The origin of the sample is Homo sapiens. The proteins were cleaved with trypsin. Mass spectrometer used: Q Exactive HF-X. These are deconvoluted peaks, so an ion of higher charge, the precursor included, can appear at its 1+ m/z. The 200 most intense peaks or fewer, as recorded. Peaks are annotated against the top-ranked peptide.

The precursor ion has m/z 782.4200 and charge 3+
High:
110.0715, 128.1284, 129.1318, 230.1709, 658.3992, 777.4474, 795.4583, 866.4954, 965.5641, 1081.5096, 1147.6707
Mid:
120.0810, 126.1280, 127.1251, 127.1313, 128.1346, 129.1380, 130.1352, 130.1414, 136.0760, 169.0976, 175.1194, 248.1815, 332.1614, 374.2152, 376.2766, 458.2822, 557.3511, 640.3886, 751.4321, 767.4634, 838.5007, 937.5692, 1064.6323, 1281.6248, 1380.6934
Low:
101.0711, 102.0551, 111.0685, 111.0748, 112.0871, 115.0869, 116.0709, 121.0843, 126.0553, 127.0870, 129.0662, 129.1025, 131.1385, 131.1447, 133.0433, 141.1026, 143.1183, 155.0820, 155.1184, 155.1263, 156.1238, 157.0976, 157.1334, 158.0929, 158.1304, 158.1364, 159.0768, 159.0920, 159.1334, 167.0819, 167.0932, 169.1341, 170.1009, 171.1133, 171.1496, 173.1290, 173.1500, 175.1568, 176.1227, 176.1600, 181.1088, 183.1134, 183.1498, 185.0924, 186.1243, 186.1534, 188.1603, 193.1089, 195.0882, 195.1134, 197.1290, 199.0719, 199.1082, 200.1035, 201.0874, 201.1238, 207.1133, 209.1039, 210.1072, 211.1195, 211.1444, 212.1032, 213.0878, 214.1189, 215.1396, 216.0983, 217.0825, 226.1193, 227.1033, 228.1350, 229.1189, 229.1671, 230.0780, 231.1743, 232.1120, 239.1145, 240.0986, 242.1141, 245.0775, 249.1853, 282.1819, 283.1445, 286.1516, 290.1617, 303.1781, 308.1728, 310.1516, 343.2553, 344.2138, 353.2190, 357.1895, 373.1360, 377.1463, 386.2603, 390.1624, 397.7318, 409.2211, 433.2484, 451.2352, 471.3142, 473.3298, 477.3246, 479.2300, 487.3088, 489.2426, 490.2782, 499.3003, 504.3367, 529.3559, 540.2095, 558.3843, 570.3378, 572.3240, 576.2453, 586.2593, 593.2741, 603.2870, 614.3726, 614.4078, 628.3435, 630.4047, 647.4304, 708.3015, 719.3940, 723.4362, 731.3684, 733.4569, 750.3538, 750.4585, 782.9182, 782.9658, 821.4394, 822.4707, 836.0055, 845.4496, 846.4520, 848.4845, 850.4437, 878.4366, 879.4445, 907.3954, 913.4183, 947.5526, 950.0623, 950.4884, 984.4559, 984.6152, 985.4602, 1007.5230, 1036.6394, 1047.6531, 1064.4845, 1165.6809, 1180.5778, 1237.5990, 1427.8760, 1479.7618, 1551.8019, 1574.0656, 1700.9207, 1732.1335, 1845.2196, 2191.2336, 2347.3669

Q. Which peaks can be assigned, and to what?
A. 175.1194 y1 +R, 303.1781 y2 +Q, 374.2152 y3 +A, 489.2426 y4 +D, 603.2870 y5 +N, 750.3538 y6 +F, 913.4183 y7 +Y, 984.4559 y8 +A, 1081.5096 y9 +P, 1180.5778 y10 +V, 1281.6248 y11 +T, 1380.6934 y12 +V, 1479.7618 y13 +V, 458.2822 b1 +(tmt)-K(succ), 557.3511 b2 +V, 658.3992 b3 +T, 795.4583 b4 +H, 866.4954 b5 +A, 965.5641 b6 +V, 1064.6323 b7 +V, 1165.6809 b8 +T, 158.0929 y1-NH3, 286.1516 y2-NH3, 357.1895 y3-NH3, 586.2593 y5-NH3, 1064.4845 y9-NH3, 640.3886 b3-H2O, 777.4474 b4-H2O, 848.4845 b5-H2O, 947.5526 b6-H2O, 1147.6707 b8-H2O, 529.3559 a2, 630.4047 a3, 767.4634 a4, 838.5007 a5, 937.5692 a6, 1036.6394 a7, 141.1026 PA-CO internal, 143.1183 AV-CO internal, 169.0976 PA internal, 169.1341 VP-CO internal, 171.1133 AV internal, 173.1290 VT-CO internal, 181.1088 HA-CO internal, 183.1134 VT-H2O internal, 197.1290 VP internal, 200.1035 AQ internal, 201.1238 VT internal, 209.1039 HA internal, 211.1195 TH-CO internal, 230.0780 ND internal, 239.1145 TH internal, 308.1728 HAV internal, 310.1516 THA internal, 332.1614 PAY internal, 377.1463 FND internal, 409.2211 VTHA internal, 479.2300 PAYF internal, 540.2095 YFND internal, 593.2741 PAYFN internal, 708.3015 PAYFND internal, 101.0711 imm. Q, 110.0715 imm. H, 112.0871 imm. R-NH3, 120.0810 imm. F, 136.0760 imm. Y, 230.1709 tag ion, 126.1280 tag reporter, 127.1251 tag reporter, 127.1313 tag reporter, 128.1284 tag reporter, 128.1346 tag reporter, 129.1318 tag reporter, 129.1380 tag reporter, 130.1352 tag reporter, 130.1414 tag reporter, 131.1385 tag reporter, 131.1447 tag reporter, 111.0748 imm. H isotope, 121.0843 imm. F isotope, 170.1009 PA internal isotope, 176.1227 y1 isotope, 210.1072 HA internal isotope, 231.1743 tag ion isotope, 985.4602 y8 isotope

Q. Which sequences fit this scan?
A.
  (tmt)-K(succ)VTHAVVTVPAYFNDAQR | probable

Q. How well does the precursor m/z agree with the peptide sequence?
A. Referenced to the computed m/z of 782.4199, the error is +0.1 ppm.